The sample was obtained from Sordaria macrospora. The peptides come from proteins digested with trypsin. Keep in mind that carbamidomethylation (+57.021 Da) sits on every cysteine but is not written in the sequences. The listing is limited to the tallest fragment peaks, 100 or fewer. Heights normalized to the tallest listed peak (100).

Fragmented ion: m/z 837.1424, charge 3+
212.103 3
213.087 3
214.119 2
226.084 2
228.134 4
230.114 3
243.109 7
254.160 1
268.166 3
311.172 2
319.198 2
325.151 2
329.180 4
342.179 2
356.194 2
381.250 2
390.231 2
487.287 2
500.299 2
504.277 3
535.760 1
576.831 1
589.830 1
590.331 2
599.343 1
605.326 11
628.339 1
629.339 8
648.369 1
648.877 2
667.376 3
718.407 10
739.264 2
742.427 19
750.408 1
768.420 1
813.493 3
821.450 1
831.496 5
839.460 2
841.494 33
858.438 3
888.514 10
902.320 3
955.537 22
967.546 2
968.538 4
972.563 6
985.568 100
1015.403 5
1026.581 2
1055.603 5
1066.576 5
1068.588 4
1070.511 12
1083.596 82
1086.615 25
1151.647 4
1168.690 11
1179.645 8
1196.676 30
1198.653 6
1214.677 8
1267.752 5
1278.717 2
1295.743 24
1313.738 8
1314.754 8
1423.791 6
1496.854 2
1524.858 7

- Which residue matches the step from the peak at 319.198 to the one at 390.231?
  Subtraction gives 71.033, which matches the residue mass of alanine (A) (71.037).

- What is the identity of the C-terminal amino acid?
  Lysine, K.

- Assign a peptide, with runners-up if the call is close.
  RPFVEIVNQIVQTPGLLTNATAK - very high, 99%

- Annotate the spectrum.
  319.20 = y3; 390.23 = y4; 504.28 = y5; 605.33 = y6; 718.41 = y7; 831.50 = y8; 888.51 = y9; 985.57 = y10; 1086.62 = y11; 1214.68 = y12; 1313.74 = y13; 254.16 = b2; 500.30 = b4; 629.34 = b5; 742.43 = b6; 841.49 = b7; 955.54 = b8; 1083.60 = b9; 1196.68 = b10; 1295.74 = b11; 648.37 = b11^2; 1423.79 = b12; 1524.86 = b13; 813.49 = y8-H2O; 967.55 = y10-H2O; 968.54 = y10-NH3; 1068.59 = y11-H2O; 1066.58 = b9-NH3; 1179.65 = b10-NH3; 589.83 = b10-H2O^2; 590.33 = b10-NH3^2; 1278.72 = b11-NH3; 1055.60 = a9; 1168.69 = a10; 1267.75 = a11; 1496.85 = a13; 212.10 = int. QT-H2O; 214.12 = int. VN; 228.13 = int. VQ; 230.11 = int. QT; 243.11 = int. NQ; 268.17 = int. PGL; 311.17 = int. VQT-H2O; 329.18 = int. VQT; 342.18 = int. VNQ; 356.19 = int. NQI; 381.25 = int. PGLL